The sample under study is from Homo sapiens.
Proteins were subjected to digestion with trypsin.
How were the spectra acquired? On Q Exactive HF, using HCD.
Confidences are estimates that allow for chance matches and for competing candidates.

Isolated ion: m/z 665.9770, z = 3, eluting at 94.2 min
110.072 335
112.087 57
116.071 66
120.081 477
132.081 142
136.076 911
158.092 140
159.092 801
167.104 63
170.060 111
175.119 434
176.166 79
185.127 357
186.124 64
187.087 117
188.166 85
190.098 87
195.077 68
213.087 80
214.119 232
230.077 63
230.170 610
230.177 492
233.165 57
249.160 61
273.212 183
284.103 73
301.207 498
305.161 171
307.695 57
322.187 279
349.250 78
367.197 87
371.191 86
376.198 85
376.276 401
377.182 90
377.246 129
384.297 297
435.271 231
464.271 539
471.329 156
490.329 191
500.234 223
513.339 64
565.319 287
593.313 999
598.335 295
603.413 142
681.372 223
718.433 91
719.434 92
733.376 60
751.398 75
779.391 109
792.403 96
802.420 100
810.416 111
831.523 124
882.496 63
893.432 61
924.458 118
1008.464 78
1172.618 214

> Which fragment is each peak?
{"175.119": "y1+ +R", "322.187": "y2+ +F", "435.271": "y3+ +L", "598.335": "y4+ +Y", "301.207": "b1+ +(+229.16)-A", "464.271": "b2+ +Y", "593.313": "b3+ +E", "779.391": "b4+ +W", "893.432": "b5+ +N", "1008.464": "b6+ +D", "158.092": "y1-NH3+", "305.161": "y2-NH3+", "681.372": "y5-CH4SO+", "810.416": "y6-CH4SO+", "924.458": "y7-CH4SO+", "273.212": "a1+", "565.319": "a3+", "751.398": "a4+", "230.077": "int(ND)", "112.087": "imm R-NH3", "120.081": "imm F", "136.076": "imm Y", "159.092": "imm W", "230.170": "tag ion"}

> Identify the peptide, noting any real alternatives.
(+229.16)-AYEWNDNEM(+15.99)YLFR (near certain, 99%)

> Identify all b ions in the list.
b1, b2, b3, b4, b5 and b6.